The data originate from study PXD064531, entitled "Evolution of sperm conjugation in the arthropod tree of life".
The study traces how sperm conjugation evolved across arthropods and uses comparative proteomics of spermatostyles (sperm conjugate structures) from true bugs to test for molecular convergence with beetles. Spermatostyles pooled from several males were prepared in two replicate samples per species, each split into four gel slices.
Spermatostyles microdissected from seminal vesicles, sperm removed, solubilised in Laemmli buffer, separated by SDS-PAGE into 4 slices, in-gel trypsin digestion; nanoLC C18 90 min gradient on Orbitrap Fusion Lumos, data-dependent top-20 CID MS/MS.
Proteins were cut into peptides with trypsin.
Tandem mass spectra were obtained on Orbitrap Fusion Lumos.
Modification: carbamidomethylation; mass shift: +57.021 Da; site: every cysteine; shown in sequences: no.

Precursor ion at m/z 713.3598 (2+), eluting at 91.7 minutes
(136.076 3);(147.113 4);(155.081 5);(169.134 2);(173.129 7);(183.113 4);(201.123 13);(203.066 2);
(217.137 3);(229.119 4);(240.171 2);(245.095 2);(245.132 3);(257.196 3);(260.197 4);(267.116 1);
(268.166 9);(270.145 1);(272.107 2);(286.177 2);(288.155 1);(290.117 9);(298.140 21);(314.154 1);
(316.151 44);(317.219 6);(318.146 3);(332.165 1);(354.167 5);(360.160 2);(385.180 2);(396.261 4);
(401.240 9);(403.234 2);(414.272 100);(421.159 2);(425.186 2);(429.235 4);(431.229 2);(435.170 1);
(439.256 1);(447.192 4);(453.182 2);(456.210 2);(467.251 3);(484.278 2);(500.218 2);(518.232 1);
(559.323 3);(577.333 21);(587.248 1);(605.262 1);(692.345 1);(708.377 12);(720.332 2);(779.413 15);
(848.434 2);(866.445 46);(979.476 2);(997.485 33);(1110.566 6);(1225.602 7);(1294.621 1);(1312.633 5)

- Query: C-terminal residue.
  The residue is lysine (K).

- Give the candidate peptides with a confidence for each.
  LSDLMSAMYPGLK (confidence 99%)

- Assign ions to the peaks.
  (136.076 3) [imm Y];(147.113 4) [y1];(155.081 5) [int(PG)];(169.134 2) [?];(173.129 7) [a2];(183.113 4) [b2-H2O];(201.123 13) [b2];(203.066 2) [int(SD)];
(217.137 3) [int(LM-CO)];(229.119 4) [int(DL)];(240.171 2) [?];(245.095 2) [?];(245.132 3) [int(LM)];(257.196 3) [?];(260.197 4) [y2];(267.116 1) [?];
(268.166 9) [int(PGL)];(270.145 1) [?];(272.107 2) [int(MSA-H2O)];(286.177 2) [?];(288.155 1) [a3];(290.117 9) [int(MSA)];(298.140 21) [b3-H2O];(314.154 1) [int(LMS-H2O)];
(316.151 44) [b3];(317.219 6) [y3];(318.146 3) [int(YPG)];(332.165 1) [int(LMS)];(354.167 5) [?];(360.160 2) [int(DLM)];(385.180 2) [?];(396.261 4) [y4-H2O];
(401.240 9) [a4];(403.234 2) [?];(414.272 100) [y4];(421.159 2) [int(MSAM)];(425.186 2) [?];(429.235 4) [b4];(431.229 2) [int(YPGL)];(435.170 1) [?];
(439.256 1) [?];(447.192 4) [int(SDLM)];(453.182 2) [int(SAMY)];(456.210 2) [?];(467.251 3) [?];(484.278 2) [?];(500.218 2) [?];(518.232 1) [?];
(559.323 3) [?];(577.333 21) [y5];(587.248 1) [?];(605.262 1) [?];(692.345 1) [?];(708.377 12) [y6];(720.332 2) [?];(779.413 15) [y7];
(848.434 2) [y8-H2O];(866.445 46) [y8];(979.476 2) [y9-H2O];(997.485 33) [y9];(1110.566 6) [y10];(1225.602 7) [y11];(1294.621 1) [y12-H2O];(1312.633 5) [y12]

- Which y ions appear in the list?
  y1, y2, y3, y4, y5, y6, y7, y8, y9, y10, y11 and y12.

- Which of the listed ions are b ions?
  b2, b3 and b4.

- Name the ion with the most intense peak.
  m/z 414.272 is assigned as y4, that is, the last 4 residues (PGLK), charge 1+.